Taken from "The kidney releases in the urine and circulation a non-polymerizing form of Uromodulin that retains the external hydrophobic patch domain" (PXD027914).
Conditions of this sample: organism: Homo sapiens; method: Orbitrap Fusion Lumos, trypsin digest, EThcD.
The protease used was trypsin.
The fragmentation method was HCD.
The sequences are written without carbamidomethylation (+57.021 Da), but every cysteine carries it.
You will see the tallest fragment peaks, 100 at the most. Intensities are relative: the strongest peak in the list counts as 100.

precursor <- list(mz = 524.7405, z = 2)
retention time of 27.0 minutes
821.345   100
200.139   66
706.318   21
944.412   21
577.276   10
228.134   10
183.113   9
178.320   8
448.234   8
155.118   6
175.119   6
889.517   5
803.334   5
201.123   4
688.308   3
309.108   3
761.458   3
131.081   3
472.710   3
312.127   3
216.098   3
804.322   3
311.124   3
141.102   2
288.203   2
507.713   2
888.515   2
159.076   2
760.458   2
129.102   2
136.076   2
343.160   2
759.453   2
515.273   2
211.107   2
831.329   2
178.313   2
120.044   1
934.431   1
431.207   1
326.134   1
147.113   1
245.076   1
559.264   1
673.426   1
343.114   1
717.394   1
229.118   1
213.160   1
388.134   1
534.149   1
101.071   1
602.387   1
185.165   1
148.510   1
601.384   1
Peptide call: NIDEECLR
Est. probability: 99%
Modified residues: only the fixed ones | Calculated monoisotopic mass: 1047.4655 Da | Error: +0.9 ppm | Intensity explained: 70% | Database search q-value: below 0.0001 | Precursor neutral mass: 1047.466 Da
Marked peaks:
| m/z | ion |
|---|---|
| 175.119 | y1 |
| 200.139 | a2 |
| 201.123 | internal ID-CO |
| 211.107 | b2-NH3 |
| 228.134 | b2 |
| 229.118 | internal ID |
| 245.076 | internal DE |
| 288.203 | y2 |
| 326.134 | b3-NH3 |
| 343.160 | b3 |
| 431.207 | y3-NH3 |
| 448.234 | y3 |
| 534.149 | internal DEEC |
| 559.264 | y4-H2O |
| 577.276 | y4 |
| 688.308 | y5-H2O |
| 706.318 | y5 |
| 803.334 | y6-H2O |
| 804.322 | y6-NH3 |
| 821.345 | y6 |
| 934.431 | y7 |